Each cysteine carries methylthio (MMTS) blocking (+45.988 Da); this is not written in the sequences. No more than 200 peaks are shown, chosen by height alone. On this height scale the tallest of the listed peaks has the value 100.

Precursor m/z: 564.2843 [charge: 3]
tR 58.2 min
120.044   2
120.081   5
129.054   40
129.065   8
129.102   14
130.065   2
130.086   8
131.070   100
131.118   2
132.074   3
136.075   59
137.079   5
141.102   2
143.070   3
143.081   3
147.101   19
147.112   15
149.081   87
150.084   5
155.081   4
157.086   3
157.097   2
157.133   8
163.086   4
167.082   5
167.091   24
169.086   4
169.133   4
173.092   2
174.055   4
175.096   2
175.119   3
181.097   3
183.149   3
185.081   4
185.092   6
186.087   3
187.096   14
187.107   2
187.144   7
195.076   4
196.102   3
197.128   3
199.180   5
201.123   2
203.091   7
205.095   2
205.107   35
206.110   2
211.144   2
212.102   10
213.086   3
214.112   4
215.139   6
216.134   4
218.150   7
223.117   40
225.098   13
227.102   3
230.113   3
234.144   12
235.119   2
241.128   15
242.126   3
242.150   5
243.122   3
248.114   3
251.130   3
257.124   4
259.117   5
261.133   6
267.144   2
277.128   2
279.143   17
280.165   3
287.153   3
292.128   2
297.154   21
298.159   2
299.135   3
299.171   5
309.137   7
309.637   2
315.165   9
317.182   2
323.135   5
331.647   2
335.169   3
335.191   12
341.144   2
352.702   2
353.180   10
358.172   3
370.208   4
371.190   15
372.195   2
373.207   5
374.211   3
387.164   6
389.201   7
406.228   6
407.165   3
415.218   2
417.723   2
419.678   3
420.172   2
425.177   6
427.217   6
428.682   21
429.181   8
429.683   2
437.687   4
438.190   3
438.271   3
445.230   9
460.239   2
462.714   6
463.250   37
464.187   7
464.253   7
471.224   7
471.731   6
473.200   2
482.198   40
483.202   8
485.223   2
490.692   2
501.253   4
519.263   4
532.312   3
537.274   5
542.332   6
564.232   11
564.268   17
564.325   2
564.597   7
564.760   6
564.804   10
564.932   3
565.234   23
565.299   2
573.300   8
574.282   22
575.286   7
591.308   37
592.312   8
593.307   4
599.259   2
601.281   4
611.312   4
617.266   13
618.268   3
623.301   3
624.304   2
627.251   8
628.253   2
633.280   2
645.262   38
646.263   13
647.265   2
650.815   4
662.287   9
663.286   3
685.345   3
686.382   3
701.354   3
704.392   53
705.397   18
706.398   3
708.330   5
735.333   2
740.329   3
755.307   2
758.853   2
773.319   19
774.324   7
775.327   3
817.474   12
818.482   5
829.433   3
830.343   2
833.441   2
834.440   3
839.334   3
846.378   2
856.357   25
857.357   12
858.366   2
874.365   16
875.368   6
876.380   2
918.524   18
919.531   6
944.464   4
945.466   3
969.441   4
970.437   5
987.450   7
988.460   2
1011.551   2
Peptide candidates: {"HSAEGYQTLIQGATSK": "very strong, 99%"}
Modifications: none | Precursor error: -0.7 ppm | Intensity explained: 47% | Bonds covered: 13 of 15 | Protein match: Ig-like domain-containing protein (MARPO_0023s0068, A0A2R6XCJ3) | Order taken from the database: H1-S2, A3-E4
Annotated peaks:
129.07: internal GA
129.10: y1-H2O
130.09: y1-NH3
136.08: Y immonium
137.08: Y immonium M+1
147.11: y1
155.08: internal AT-H2O
173.09: internal AT
186.09: internal QG
187.14: internal TL-CO
197.13: internal TL-H2O
212.10: internal QT-H2O
215.14: internal TL
216.13: y2-H2O
225.10: b2
230.11: internal QT
234.14: y2
242.15: internal IQ
257.12: internal QGA
287.15: y6-H2O^2+
292.13: internal YQ
299.17: internal IQG
317.18: y3-H2O
323.14: b6^2+
335.19: y3
352.70: y7^2+
358.17: internal QGAT
370.21: internal IQGA
387.16: b7^2+
389.20: y4-NH3
406.23: y4
407.17: b4-H2O
425.18: b4
428.68: b8-H2O^2+
429.18: b8-H2O^2+ M+1
429.68: b8-H2O^2+ M+2
437.69: b8^2+
438.19: b8^2+ M+1
463.25: y5
464.19: b5-H2O
464.25: y5 M+1
482.20: b5
483.20: b5 M+1
485.22: b9-H2O^2+
573.30: y6-H2O
574.28: y6-NH3
575.29: y6-NH3 M+1
591.31: y6
592.31: y6 M+1
617.27: a6
618.27: a6 M+1
627.25: b6-H2O
628.25: b6-H2O M+1
645.26: b6
646.26: b6 M+1
647.27: b6 M+2
686.38: y7-H2O
704.39: y7
705.40: y7 M+1
706.40: y7 M+2
755.31: b7-H2O
773.32: b7
774.32: b7 M+1
775.33: b7 M+2
817.47: y8
818.48: y8 M+1
846.38: a8
856.36: b8-H2O
857.36: b8-H2O M+1
858.37: b8-H2O M+2
874.37: b8
875.37: b8 M+1
918.52: y9
919.53: y9 M+1
969.44: b9-H2O
970.44: b9-H2O M+1
987.45: b9
988.46: b9 M+1

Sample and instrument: Taxon: Marchantia polymorpha. The proteins underwent trypsin digestion. The spectra come from Orbitrap Exploris 480, and fragmentation was by HCD.